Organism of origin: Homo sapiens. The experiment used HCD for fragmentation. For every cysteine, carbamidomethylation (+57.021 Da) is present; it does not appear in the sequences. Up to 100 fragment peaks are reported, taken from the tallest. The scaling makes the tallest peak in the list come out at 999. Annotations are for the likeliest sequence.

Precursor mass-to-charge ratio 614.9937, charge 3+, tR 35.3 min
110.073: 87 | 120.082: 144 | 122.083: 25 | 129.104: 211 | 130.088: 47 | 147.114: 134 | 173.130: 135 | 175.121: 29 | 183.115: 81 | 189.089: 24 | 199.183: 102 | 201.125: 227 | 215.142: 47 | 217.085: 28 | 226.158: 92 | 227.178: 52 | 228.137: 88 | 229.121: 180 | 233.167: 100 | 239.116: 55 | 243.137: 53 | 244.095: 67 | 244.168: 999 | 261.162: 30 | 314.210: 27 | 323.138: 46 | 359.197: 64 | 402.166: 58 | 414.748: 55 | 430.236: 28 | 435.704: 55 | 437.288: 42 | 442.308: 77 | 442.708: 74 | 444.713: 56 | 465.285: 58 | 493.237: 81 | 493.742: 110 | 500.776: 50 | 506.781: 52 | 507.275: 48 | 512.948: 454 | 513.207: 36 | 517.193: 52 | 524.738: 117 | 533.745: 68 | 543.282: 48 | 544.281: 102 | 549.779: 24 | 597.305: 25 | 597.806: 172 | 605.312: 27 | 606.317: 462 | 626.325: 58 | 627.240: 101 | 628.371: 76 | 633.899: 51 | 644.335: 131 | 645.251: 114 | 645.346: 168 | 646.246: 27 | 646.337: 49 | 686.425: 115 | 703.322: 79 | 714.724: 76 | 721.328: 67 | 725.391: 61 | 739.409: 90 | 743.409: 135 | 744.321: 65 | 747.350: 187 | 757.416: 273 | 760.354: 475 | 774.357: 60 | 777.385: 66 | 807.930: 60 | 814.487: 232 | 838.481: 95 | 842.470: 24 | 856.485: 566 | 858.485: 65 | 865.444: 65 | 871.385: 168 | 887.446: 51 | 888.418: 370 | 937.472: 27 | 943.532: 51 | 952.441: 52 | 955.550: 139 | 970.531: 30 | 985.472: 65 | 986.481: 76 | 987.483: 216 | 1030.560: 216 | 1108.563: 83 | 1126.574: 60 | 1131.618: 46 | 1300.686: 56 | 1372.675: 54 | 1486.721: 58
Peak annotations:
ion	m/z
y1	147.114
y2	244.168
y3	359.197
y4	430.236
y5	544.281
y7	760.354
y8	888.418
y8(2+)	444.713
y9	987.483
y12	1300.686
b4	543.282
b5	644.335
b6	757.416
b7	856.485
b8	955.550
y1-18	129.104
y1-17	130.088
y2-18	226.158
y8-17	871.385
y8-18(2+)	435.704
b5-18	626.325
b6-18	739.409
b7-18	838.481
internal-TLV	314.210
internal-DTNA	402.166
internal-KTLV	442.308
Ranking:
* EERKTLVVQDTNADPK | almost certain
Modified residues: none | Explained intensity: 42% | Organism: Homo sapiens